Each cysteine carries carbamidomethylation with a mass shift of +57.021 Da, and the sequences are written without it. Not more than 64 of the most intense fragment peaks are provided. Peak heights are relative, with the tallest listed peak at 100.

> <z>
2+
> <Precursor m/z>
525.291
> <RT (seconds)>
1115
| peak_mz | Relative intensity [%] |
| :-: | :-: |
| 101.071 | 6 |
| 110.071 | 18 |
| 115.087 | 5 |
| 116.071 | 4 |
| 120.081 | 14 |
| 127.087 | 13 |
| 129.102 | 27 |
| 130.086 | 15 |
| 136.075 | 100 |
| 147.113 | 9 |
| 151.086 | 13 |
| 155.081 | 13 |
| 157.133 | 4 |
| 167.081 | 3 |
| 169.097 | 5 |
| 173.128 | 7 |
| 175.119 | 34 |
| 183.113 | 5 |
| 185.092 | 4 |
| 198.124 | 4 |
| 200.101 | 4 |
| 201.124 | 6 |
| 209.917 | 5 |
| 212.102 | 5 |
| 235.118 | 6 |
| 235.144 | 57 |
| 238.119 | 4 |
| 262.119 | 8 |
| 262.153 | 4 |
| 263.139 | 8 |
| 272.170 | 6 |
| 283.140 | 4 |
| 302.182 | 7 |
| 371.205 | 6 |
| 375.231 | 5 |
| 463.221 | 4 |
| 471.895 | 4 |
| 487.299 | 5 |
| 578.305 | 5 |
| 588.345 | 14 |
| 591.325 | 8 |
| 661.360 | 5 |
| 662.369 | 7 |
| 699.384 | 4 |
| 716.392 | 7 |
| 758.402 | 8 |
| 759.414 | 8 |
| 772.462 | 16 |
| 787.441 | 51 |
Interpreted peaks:
101.071 → imm. Q
136.075 → imm. Y
173.128 → int(TV-CO)
175.119 → y1
183.113 → int(TV-H2O)
200.101 → int(AQ)
201.124 → int(TV)
235.144 → a2
263.139 → b2
371.205 → y3-NH3
487.299 → y4
588.345 → y5
699.384 → y6-NH3
787.441 → y7
Likeliest peptide: YVAQTVNVR
Confidence: near certain, 99%
Chemical formula: C46H76N14O14
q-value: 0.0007
Source protein: Uncharacterized protein (PTTT1_LOCUS7365, A0A8J9WZM7)
Observed mass: 1048.567 Da
Residues the ladder does not order: Y1-V2, A3-Q4, V6-V8

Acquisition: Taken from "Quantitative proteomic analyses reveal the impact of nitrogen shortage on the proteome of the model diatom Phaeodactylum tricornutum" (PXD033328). The sample comes from Phaeodactylum tricornutum. The sample: strain: Pt1 CCMP2561; material: cells; time: 7 days. Protein cleavage by trypsin. Fragmentation by HCD; spectra measured on Q Exactive HF.